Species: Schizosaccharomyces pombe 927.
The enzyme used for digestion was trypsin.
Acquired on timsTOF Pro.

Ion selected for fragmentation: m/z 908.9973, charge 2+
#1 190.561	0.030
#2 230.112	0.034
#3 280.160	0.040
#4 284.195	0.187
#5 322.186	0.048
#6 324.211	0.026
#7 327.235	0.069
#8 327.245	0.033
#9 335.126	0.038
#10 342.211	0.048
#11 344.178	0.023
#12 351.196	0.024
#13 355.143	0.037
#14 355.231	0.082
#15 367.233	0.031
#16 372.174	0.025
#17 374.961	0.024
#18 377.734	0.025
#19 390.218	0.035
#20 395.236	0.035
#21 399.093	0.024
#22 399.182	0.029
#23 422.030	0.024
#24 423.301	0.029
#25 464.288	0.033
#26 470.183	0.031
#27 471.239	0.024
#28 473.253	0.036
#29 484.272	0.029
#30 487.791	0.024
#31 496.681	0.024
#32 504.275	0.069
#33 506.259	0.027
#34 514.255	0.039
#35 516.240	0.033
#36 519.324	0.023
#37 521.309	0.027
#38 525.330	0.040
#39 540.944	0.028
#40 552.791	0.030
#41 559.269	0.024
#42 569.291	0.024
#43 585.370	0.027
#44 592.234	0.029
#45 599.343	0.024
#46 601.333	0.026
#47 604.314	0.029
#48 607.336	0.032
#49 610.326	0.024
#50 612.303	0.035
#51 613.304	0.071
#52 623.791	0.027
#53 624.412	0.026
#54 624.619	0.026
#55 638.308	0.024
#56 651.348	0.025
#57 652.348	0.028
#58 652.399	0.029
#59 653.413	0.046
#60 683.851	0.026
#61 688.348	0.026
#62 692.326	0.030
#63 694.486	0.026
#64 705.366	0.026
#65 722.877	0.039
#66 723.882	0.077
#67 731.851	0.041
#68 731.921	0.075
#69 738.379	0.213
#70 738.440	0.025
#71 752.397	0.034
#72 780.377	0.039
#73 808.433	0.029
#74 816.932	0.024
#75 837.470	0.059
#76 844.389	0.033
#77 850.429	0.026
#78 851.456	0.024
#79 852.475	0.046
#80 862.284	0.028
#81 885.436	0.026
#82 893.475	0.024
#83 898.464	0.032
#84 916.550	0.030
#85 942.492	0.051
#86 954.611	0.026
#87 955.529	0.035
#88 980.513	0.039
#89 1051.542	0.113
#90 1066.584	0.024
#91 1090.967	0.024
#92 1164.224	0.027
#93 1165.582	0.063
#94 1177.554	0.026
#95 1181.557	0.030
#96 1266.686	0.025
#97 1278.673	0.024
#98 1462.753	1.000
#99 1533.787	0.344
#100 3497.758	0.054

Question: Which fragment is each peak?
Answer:
- y4, 504.275
- y5 +F, 651.348
- y6 +S, 738.379
- y7 +L, 851.456
- y8 +E, 980.513
- y9 +A, 1051.542
- y10 +N, 1165.582
- y11 +L, 1278.673
- y13 +PS, 1462.753
- y14 +A, 1533.787
- y15++ +V, 816.932
- b3 +ALV, 284.195
- b4 +A, 355.231
- b7 +PSL, 652.399
- b9 +NA, 837.470
- y13-H2O++, 722.877
- y15-NH3++, 808.433
- b6-H2O, 521.309
- a4, 327.235

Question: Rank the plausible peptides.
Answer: ALVAPSLNAELSFSELR - almost certain, 99%

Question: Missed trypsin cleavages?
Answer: None were missed.

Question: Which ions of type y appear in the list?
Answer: y4, y5, y6, y7, y8, y9, y10, y11, y13, y14 and y15.

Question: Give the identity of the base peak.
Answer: The peak at m/z 1462.753 is y13: the last 13 residues (PSLNAELSFSELR), charge 1+.